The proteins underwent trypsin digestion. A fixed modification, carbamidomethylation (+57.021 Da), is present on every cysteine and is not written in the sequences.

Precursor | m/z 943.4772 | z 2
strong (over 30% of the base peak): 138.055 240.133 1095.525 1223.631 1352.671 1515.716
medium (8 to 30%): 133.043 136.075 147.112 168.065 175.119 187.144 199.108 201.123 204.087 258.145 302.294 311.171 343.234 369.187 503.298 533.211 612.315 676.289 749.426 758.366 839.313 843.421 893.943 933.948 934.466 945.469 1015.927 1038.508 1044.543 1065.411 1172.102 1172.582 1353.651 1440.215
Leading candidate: VTGLYEKGCEFVLQSR
Estimated probability: 99%
Alternative assignments: none
Modifications: only the fixed ones
Bonds covered: 11 of 15
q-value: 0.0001
Source protein: Calcium-activated chloride channel regulator 1 (CLCA1, A8K7I4)
Position in protein: 215-230
Taxon: Homo sapiens
Observed mass: 1884.940 Da
Residues the ladder does not order: C9-E10, F11-V12, L13-S15
Assignments:
133.043  immonium C(cam)
136.075  immonium Y
175.119  y1
201.123  b2
240.133  b3-H2O
258.145  b3
503.298  y4
612.315  y10²⁺
749.426  y6
758.366  y12²⁺
843.421  y14²⁺
893.943  y15²⁺
934.466  parent-H2O²⁺
1038.508  y8
1095.525  y9
1223.631  y10
1352.671  y11
1515.716  y12